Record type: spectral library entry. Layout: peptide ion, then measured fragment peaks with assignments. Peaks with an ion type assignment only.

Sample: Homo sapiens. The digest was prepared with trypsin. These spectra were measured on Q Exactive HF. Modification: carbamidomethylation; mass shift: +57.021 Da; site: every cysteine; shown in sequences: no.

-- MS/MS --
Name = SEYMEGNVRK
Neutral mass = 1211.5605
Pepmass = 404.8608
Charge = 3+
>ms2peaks
• 147.112 | 259 (y1)
• 189.087 | 927 (a2)
• 217.081 | 293 (b2)
• 233.094 | 67 (int. ME-CO)
• 261.089 | 45 (int. ME)
• 267.116 | 583 (int. YM-CO)
• 287.179 | 35 (y5++)
• 295.110 | 72 (int. YM)
• 342.688 | 35 (y6-H2O++)
• 362.137 | 56 (b3-H2O)
• 402.281 | 71 (y3)
• 499.299 | 36 (y4-NH3)
• 684.375 | 124 (y6-H2O)
• 685.363 | 132 (y6-NH3)
• 702.389 | 1000 (y6)
• 833.426 | 404 (y7)
Estimated probability: 99%

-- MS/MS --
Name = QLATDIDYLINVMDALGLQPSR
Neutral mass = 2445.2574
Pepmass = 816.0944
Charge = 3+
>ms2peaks
• 175.118 | 227 (y1)
• 186.123 | 163 (int. NV-CO)
• 201.123 | 122 (int. DI-CO)
• 214.118 | 78 (int. NV)
• 214.155 | 65 (a2)
• 228.134 | 141 (int. IN)
• 229.117 | 77 (int. DI)
• 242.149 | 73 (b2)
• 313.186 | 60 (b3)
• 318.110 | 81 (int. MDA)
• 342.177 | 118 (y3-NH3)
• 359.203 | 621 (y3)
• 392.182 | 41 (int. IDY)
• 460.182 | 68 (int. NVMD)
• 469.252 | 56 (y4-H2O)
• 470.237 | 72 (y4-NH3)
• 487.265 | 242 (y4)
• 511.248 | 145 (b5-H2O)
• 512.239 | 68 (b5-NH3)
• 600.344 | 263 (y5)
• 642.336 | 49 (b6)
• 657.365 | 1000 (y6)
• 739.357 | 73 (b7-H2O)
• 740.345 | 63 (b7-NH3)
• 757.376 | 249 (b7)
• 770.448 | 344 (y7)
• 841.493 | 302 (y8)
• 902.413 | 168 (b8-H2O)
• 920.425 | 256 (b8)
• 956.511 | 487 (y9)
• 1015.495 | 163 (b9-H2O)
• 1016.501 | 167 (b9-NH3)
• 1033.513 | 300 (b9)
• 1087.555 | 688 (y10)
• 1146.596 | 64 (b10)
• 1186.613 | 141 (y11)
• 1300.664 | 254 (y12)
• 1359.731 | 56 (b12)
Estimated probability: 99%